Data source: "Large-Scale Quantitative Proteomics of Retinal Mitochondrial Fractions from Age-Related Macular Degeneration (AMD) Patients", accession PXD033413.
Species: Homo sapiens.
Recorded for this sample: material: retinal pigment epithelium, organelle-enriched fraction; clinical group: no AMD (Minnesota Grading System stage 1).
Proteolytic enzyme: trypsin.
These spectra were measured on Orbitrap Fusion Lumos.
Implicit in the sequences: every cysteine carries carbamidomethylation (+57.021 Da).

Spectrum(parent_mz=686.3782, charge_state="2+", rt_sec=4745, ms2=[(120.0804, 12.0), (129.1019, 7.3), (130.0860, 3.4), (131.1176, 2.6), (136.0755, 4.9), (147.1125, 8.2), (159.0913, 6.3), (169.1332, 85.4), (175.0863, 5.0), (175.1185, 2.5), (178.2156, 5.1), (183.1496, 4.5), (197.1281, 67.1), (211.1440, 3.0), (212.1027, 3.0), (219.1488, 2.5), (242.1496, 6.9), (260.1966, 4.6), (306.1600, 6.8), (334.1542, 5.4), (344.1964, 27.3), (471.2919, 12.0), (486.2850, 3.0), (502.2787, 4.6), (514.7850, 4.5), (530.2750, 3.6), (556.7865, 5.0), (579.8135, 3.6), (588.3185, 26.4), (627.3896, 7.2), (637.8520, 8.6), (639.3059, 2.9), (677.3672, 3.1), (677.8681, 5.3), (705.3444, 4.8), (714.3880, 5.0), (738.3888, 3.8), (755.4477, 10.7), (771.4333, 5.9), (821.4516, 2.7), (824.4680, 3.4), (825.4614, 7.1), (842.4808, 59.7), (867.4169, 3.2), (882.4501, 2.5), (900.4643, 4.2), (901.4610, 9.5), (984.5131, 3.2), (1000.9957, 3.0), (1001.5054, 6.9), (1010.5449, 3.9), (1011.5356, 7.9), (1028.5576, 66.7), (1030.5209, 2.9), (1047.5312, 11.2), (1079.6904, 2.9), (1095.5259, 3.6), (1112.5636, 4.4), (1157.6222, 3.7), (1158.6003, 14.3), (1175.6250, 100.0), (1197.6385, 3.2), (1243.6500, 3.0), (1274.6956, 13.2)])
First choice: PVFWSQRPNLK
Probability: 0.99
Elemental formula: C65H98N18O15; Monoisotopic mass: 1370.7459 Da; Precursor mass error: -3.0 ppm; Explained intensity: 84%; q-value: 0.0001; Protein: Phosphatidylinositol-3-phosphatase SAC1 (SACM1L, Q9NTJ5); Position in protein: 261-271; Protein's organism: Homo sapiens; Observed mass: 1370.742 Da; Cleavage: one end was not made by the enzyme; Order taken from the database: P8-N9
Marked peaks: Imm-F (120.08), y1-H2O (129.10), y1-NH3 (130.09), y1 (147.11), Imm-W (159.09), a2 (169.13), b2 (197.13), PN internal (212.10), y2 (260.20), FW-CO internal (306.16), FW internal (334.15), b3 (344.20), y4 (471.29), a4 (502.28), y8++ (514.79), b4 (530.28), b9++ (556.79), y9++ (588.32), y5 (627.39), y10++ (637.85), precursor-H2O++ (677.37), precursor-NH3++ (677.87), y6 (755.45), y7-H2O (824.47), y7-NH3 (825.46), y7 (842.48), b7 (901.46), y8-H2O (1010.54), y8-NH3 (1011.54), y8 (1028.56), b9-NH3 (1095.53), b9 (1112.56), y9-H2O (1157.62), y9-NH3 (1158.60), y9 (1175.63), y10 (1274.70)